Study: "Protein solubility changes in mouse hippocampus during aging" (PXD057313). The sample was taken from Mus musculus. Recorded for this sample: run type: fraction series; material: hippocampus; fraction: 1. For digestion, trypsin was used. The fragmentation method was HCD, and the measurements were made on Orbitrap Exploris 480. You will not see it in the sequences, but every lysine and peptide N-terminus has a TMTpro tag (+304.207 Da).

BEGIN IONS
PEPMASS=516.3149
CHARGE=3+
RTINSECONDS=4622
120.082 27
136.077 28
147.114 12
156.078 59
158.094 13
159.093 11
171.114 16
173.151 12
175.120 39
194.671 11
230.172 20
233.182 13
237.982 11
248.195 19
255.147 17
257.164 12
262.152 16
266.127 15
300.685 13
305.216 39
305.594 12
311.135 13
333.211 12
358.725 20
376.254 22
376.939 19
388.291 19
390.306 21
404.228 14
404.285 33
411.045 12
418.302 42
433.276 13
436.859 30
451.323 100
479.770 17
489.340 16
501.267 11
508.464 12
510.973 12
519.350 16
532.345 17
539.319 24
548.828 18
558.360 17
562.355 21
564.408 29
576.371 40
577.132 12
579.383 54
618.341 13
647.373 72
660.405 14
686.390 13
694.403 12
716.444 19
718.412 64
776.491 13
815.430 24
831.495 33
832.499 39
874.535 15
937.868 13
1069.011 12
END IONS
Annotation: 451.323 (y1 +K) | 579.383 (y2 +Q) | 716.444 (y3 +H) | 358.725 (y3^2) | 418.302 (b1 +L) | 532.345 (b2 +N) | 647.373 (b3 +D) | 718.412 (b4 +A) | 831.495 (b5 +L) | 562.355 (y2-NH3) | 390.306 (a1) | 305.216 (cleaved tag)
Best candidate: LNDALHQK
How sure: 99%
PTMs: only the fixed ones
Monoisotopic mass: 1545.9124 Da
Precursor mass error: +6.7 ppm
Source protein: Progesterone immunomodulatory binding factor 1 (Pibf1, E9Q6K3)
Measured neutral mass: 1545.923 Da
Stretches of unproven order: none